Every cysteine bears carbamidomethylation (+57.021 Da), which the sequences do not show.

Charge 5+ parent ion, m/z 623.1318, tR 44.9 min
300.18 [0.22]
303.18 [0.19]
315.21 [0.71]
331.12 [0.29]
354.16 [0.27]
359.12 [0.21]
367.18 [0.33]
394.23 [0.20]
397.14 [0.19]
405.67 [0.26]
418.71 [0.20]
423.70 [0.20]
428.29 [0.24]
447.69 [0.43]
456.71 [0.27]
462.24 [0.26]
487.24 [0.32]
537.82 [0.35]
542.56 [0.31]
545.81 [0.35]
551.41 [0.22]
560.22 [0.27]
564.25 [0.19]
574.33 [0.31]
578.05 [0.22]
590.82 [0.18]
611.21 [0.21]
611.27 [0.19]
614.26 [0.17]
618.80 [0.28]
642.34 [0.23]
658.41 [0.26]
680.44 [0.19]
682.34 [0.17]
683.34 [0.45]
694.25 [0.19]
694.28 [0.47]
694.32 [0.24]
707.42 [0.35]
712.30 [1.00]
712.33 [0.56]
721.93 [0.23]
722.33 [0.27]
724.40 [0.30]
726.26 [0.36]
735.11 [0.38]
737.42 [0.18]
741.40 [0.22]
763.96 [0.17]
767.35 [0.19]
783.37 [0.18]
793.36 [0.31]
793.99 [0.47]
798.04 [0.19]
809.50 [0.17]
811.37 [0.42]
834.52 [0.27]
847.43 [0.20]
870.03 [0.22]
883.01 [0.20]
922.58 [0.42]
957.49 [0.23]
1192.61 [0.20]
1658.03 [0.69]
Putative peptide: TQHDETVTNDEIAADLKEHVIKPVIPAK
Confidence in the match: low
Could also be: none
Precursor neutral mass: 3110.623 Da
Ions assigned: 315.21: y_3 | 428.29: y_4 | 793.99: y_14++ | 1658.03: y_15 | 367.18: b_3 | 712.30: b_6 | 811.37: b_7 | 456.71: b_8++ | 694.28: b_6-H2O | 793.36: b_7-H2O | 783.37: a_7

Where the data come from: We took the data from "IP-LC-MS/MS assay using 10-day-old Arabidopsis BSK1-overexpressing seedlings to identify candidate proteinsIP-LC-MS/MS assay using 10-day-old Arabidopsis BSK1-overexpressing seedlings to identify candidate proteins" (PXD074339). Origin (species): Arabidopsis thaliana. Recorded for this sample: material: seedlings; time: 10 days; extract: anti-GFP immunoprecipitation. Peptides were generated by digestion with trypsin. MS2 spectra: CID, acquired on timsTOF Pro.